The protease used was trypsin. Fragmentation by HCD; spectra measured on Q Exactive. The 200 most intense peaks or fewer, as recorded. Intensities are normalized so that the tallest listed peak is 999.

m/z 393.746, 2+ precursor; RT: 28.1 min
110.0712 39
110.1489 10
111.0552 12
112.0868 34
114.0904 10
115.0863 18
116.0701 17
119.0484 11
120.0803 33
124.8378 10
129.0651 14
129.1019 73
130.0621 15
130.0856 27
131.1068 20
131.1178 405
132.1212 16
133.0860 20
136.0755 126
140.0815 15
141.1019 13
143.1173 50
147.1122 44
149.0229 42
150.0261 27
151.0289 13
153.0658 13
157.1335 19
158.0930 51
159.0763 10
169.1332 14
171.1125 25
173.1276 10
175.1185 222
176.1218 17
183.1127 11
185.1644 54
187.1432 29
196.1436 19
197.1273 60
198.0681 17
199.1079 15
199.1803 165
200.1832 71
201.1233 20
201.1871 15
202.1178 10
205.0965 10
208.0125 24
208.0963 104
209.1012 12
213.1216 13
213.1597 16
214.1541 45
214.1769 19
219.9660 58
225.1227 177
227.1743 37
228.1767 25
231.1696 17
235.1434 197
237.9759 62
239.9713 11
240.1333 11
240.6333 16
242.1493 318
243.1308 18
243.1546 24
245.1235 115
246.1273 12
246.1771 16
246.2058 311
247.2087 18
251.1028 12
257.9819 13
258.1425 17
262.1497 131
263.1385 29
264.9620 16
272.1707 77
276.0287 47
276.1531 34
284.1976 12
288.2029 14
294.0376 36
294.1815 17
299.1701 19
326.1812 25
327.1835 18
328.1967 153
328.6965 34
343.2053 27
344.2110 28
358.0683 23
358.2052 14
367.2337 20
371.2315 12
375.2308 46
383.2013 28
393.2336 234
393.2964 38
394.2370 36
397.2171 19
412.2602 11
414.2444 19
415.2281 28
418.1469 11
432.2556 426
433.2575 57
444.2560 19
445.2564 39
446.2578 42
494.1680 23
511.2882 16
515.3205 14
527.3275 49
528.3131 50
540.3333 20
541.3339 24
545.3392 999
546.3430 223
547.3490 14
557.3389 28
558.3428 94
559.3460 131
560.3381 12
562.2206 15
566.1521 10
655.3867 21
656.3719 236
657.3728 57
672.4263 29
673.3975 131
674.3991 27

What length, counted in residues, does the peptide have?
Length: 7 residues.

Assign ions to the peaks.
  112.0868 R-NH3 immonium
  143.1173 internal LG-CO
  158.0930 y1-NH3
  171.1125 internal LG
  173.1276 internal IS-CO
  175.1185 y1
  176.1218 y1+i
  183.1127 internal IS-H2O
  201.1233 internal IS
  214.1541 a2
  225.1227 b2-NH3
  240.1333 internal GIS-H2O
  242.1493 b2
  243.1546 b2+i
  245.1235 y2-NH3
  246.1273 y2-NH3+i
  258.1425 internal GIS
  262.1497 y2
  284.1976 internal LGI
  299.1701 internal QLG
  328.1967 y6-H2O^2
  328.6965 y6-H2O^2+i
  358.2052 y3-NH3
  375.2308 y3
  414.2444 y4-H2O
  415.2281 y4-NH3
  432.2556 y4
  433.2575 y4+i
  527.3275 y5-H2O
  528.3131 y5-NH3
  545.3392 y5
  546.3430 y5+i
  547.3490 y5+2i
  655.3867 y6-H2O
  656.3719 y6-NH3
  657.3728 y6-NH3+i
  673.3975 y6
  674.3991 y6+i

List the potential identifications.
LQLGISR
Probability: 98%